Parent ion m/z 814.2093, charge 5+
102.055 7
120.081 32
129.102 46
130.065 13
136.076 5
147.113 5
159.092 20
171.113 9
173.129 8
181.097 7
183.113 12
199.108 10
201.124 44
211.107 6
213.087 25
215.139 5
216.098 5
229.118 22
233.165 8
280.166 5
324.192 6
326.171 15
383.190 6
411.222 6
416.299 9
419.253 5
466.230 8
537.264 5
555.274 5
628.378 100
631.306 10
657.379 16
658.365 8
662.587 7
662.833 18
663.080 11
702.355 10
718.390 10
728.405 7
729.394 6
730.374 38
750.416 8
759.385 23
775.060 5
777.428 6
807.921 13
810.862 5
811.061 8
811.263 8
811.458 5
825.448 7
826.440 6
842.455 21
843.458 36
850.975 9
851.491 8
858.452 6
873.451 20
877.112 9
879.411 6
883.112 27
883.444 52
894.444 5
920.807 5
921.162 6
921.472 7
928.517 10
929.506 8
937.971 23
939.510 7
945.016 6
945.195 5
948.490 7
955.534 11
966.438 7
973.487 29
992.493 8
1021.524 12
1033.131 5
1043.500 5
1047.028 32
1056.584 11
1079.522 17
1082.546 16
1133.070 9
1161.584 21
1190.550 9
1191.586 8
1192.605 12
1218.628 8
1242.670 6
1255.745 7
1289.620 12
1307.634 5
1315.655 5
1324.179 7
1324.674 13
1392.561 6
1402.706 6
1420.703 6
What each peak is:
mz,ion
416.299,y3 +KLR
1255.745,y10
628.378,y10^2
419.253,y10^3
750.416,y12^2 +ED
807.921,y13^2 +D
937.971,y15^2 +EM
973.487,y16^2 +A
1047.028,y17^2 +F
1082.546,y18^2 +A
1133.070,y19^2 +T
1324.179,y23^2
883.112,y23^3
920.807,y24^3 +L
229.118,b2 +EV
1307.634,b12
1420.703,b13 +L
759.385,b14^2 +P
873.451,b16^2 +DL
1161.584,b22^2
1315.655,y23-17^2
211.107,b2-18
324.192,b3-18
411.222,b4-18
702.355,b7-18
1190.550,b11-18
1289.620,b12-18
1402.706,b13-18
102.055,a1
201.124,a2
171.113,internal LG
213.087,internal PD
215.139,internal LT
326.171,internal LPD
120.081,immonium F
883.444,y23^3 M+1
1324.674,y23^2 M+1
First choice: EVISPGHPEDFVLPDLGTAFAEMDEDPRLTEKDKLR [highly likely, 90%]
Monoisotopic mass: 4065.9994 Da; Matched intensity: 51%; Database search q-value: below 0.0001; Species: Akkermansia muciniphila; Neutral mass: 4066.010 Da; Residues whose order the peaks leave open: E1-V2, I3-V12, D15-L16, E25-D26, P27-D33, K34-R36

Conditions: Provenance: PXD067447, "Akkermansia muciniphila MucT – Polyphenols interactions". In terms of species, the sample is from Akkermansia muciniphila ATCC BAA-835. The sample: strain: MucT (ATCC BAA-835); material: cells; medium: basal medium; treatment: vehicle control; time: 21 h. Digestion of the proteins employed trypsin. Tandem mass spectra were obtained on Orbitrap Exploris 480 by means of HCD fragmentation.